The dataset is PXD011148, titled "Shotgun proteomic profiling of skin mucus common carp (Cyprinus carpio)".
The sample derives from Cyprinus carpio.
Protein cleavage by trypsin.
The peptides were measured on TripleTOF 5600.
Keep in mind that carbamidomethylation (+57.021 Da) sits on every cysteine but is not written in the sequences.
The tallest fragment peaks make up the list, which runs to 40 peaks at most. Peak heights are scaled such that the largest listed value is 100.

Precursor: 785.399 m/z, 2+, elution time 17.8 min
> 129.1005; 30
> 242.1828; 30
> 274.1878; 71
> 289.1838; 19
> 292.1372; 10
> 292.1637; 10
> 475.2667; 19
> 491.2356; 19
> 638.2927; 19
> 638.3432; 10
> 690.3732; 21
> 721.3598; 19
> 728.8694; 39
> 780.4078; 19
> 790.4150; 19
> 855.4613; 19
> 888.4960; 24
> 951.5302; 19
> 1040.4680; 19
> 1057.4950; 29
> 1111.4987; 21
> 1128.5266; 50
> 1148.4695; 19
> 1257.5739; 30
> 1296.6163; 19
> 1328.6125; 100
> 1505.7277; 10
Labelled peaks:
- y_12, 1328.6125
- y_10, 1128.5266
- y_13^2, 728.8694
- y_1-H2O, 129.1005
- b_2, 242.1828
- y_11, 1257.5739
- y_9, 1057.4950
- y_10-NH3, 1111.4987
- y_3, 289.1838
- y_9-NH3, 1040.4680
Assignment: LKAEAYQQYGEAAK (90%)
PTMs: none | Matched intensity: 51% | Bonds covered: 6 of 13 | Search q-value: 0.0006 | Neutral mass: 1568.783 Da | Stretches of unproven order: Y6-E11, A12-K14